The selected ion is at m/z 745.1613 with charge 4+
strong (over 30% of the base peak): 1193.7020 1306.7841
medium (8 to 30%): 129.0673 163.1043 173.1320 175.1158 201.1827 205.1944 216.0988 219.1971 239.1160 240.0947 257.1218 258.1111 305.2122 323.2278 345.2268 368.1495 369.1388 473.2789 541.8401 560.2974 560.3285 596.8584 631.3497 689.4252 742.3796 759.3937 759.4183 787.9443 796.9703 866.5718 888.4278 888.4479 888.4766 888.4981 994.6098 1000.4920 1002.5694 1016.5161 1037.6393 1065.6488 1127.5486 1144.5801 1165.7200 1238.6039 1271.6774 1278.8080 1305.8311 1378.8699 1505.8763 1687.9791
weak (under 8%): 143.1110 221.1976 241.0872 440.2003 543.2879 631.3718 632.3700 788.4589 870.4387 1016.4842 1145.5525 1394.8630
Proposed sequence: [+304.2054]-K[+304.2054]EQAQLAQSLQQQEQASQGLR
How sure: very strong
Could also be: none
Calculated monoisotopic mass: 2976.6202 Da
Mass error: -1.4 ppm
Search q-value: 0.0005
From protein: Nuclear mitotic apparatus protein 1 N-terminal hook domain-containing protein (NUMA1, A0ABI8A9V2)
Protein positions: 529-549
Taxon: Felis catus
Observed mass: 2976.616 Da
Order not fixed by the main ion series: K1-E2, L10-Q11, A16-S17, G19-L20
Peak identities: {"175.1158": "y1", "216.0988": "internal QS", "257.1218": "internal QQ", "305.2122": "intact tag", "345.2268": "y3", "473.2789": "y4", "543.2879": "y5-NH3", "631.3497": "y6", "689.4252": "b7++", "742.3796": "y7-NH3", "759.4183": "y7", "787.9443": "b9-H2O++", "788.4589": "b9-NH3++", "796.9703": "b9++", "866.5718": "b2", "870.4387": "y8-H2O", "888.4479": "y8", "994.6098": "b3", "1016.5161": "y9", "1065.6488": "b4", "1127.5486": "y10-NH3", "1144.5801": "y10", "1193.7020": "b5", "1306.7841": "b6", "1505.8763": "b8", "1687.9791": "b10-H2O"}

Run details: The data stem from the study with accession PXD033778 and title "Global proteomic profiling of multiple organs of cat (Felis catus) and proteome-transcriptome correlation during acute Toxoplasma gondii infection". Sample species: Felis catus. Conditions of this sample: time: 7 days post-infection. The protease used was trypsin. MS instrument: TripleTOF 5600.